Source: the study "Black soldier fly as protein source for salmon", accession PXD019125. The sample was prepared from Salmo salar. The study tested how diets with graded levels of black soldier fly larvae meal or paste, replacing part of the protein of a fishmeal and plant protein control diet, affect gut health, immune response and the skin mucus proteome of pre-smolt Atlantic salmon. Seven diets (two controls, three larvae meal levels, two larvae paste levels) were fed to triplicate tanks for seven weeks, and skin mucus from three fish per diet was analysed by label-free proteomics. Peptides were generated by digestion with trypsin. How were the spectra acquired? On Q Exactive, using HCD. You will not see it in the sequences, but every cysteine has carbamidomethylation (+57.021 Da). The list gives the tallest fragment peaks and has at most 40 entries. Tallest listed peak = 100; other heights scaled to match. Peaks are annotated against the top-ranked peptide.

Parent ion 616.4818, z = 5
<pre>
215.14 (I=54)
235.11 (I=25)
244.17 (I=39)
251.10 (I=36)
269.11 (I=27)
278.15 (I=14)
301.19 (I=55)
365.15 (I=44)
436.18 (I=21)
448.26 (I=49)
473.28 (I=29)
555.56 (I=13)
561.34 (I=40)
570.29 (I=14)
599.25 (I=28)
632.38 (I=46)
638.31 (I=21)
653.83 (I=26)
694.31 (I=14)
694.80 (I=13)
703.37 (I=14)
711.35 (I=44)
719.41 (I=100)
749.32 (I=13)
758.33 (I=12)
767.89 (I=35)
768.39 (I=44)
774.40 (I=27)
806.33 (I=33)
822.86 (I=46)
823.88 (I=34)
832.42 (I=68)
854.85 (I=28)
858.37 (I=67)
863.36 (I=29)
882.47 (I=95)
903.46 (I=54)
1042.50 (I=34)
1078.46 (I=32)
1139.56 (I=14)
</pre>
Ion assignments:
215.14 → b2
244.17 → y2
301.19 → y3
448.26 → y4
561.34 → y5
632.38 → y6
719.41 → y7
882.47 → y8
1042.50 → y9
1139.56 → y10
Call: TLSAGSHAEHDGKPYCNNPCYSALFGPK (0.90)
Mods: only the fixed ones
Backbone bonds with an ion: 10 of 27
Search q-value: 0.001
Protein match: Cysteine-rich protein 1 (CRIP1, B5X5E7)
Location: 37-64
Precursor neutral mass: 3077.373 Da
Order not fixed by the main ion series: T1-L2, S3-N18, P27-K28